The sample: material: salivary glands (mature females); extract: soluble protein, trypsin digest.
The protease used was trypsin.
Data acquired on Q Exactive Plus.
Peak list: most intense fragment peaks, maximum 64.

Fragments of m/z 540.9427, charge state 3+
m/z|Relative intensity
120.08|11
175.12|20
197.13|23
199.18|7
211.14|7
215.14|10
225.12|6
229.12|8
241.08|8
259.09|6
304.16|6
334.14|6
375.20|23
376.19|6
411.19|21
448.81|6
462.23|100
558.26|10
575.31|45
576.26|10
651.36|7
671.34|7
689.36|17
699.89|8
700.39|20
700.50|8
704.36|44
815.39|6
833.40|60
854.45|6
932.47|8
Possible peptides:
1. ELADFLVEEISAER, 99%
Modifications: none
Molecular formula: C71H113N17O26
Intensity explained: 83%
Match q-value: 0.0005
Stretches of unproven order: E1-F5
Peak identities: [(120.08, "imm(F)"), (175.12, "y1"), (215.14, "a2"), (225.12, "b2-H2O"), (229.12, "int(VE)"), (241.08, "int(EE-H2O)"), (259.09, "int(EE)"), (304.16, "y2"), (334.14, "int(ADF)"), (375.20, "y3"), (376.19, "int(DFL)"), (411.19, "b4-H2O"), (462.23, "y4"), (558.26, "b5-H2O"), (575.31, "y5"), (576.26, "b5"), (671.34, "b6-H2O"), (689.36, "b6"), (704.36, "y6"), (815.39, "y7-H2O"), (833.40, "y7"), (932.47, "y8")]